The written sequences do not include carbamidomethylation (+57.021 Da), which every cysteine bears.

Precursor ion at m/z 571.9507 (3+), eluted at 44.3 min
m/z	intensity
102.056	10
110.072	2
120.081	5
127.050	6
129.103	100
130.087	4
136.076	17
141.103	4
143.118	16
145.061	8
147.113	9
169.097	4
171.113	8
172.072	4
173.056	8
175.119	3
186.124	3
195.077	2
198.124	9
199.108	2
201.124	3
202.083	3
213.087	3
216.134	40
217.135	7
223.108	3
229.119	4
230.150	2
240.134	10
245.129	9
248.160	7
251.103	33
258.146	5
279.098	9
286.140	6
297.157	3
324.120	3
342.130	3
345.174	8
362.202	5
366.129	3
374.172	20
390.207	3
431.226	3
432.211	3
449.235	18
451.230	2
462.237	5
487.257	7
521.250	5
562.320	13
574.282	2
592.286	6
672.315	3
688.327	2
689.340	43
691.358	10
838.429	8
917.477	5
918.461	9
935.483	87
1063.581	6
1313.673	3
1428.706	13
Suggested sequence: DGIDYSKPFEISNTK
Estimated confidence: secure
PTMs: none; Calculated mass: 1712.8257 Da; Error: +2.6 ppm; Intensity explained: 61%; Cleavages seen: 12 of 14; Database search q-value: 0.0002; From protein: Family 1 extracellular solute-binding protein (TPE_2451, S5ZWW4); Precursor neutral mass: 1712.830 Da; Order taken from the database: D1-G2, Y5-S6
Peak identities: 147.113: y1, 248.160: y2, 362.202: y3, 449.235: y4, 562.320: y5, 691.358: y6, 838.429: y7, 935.483: y8, 1063.581: y9, 1313.673: y11, 1428.706: y12, 173.056: b2, 286.140: b3, 129.103: y1-H2O, 130.087: y1-NH3, 230.150: y2-H2O, 345.174: y3-NH3, 431.226: y4-H2O, 432.211: y4-NH3, 917.477: y8-H2O, 918.461: y8-NH3, 145.061: a2, 258.146: a3, 366.129: internal-DYS, 374.172: internal-PFE, 487.257: internal-PFEI, 688.327: internal-PFEISN, 102.056: imm(E), 120.081: imm(F), 136.076: imm(Y)

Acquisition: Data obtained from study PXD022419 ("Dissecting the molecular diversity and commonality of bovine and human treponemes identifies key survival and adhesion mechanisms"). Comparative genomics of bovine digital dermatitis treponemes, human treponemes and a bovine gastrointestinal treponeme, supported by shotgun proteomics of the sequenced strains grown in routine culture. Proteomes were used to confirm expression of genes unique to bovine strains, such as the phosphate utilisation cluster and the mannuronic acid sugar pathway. The sample: organism: Treponema pedis; material: cell pellet. The digesting enzyme was trypsin. Analysis was carried out on Q Exactive.